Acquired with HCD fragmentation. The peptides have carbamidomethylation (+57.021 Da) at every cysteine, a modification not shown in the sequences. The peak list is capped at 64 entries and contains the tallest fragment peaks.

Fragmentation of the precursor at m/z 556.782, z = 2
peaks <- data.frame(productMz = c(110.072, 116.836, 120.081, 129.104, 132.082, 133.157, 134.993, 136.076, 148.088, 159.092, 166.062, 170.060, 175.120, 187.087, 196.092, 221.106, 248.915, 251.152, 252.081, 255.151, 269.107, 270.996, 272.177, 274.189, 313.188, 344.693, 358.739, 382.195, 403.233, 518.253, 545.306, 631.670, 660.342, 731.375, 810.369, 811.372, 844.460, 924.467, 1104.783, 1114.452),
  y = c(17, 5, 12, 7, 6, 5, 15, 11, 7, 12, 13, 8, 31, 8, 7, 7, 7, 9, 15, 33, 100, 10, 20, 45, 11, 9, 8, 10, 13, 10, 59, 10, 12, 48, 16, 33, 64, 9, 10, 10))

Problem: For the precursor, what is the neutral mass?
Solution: Mass (neutral) 1111.549 Da, computed as (m/z − 1.00728) × 2.

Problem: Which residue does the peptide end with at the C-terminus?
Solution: Arginine, symbol R.

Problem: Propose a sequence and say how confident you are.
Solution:
1) MHLADAAEVR - 99%

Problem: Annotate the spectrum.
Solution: y1 at 175.120, y2 at 274.189, y3 at 403.233, y5 at 545.306, y6 at 660.342, y7 at 731.375, y8 at 844.460, b2 at 269.107, b3 at 382.195, internal-HL at 251.152, imm(H) at 110.072

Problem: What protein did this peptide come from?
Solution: Protein lin-54 homolog (LIN54, Q6MZP7), residues 642 to 651.

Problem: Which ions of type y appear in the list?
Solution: y1, y2, y3, y5, y6, y7 and y8.

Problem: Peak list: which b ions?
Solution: b2 and b3.

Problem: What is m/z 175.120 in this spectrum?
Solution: That peak, m/z 175.120, is y1: the last residue (R), charge 1+.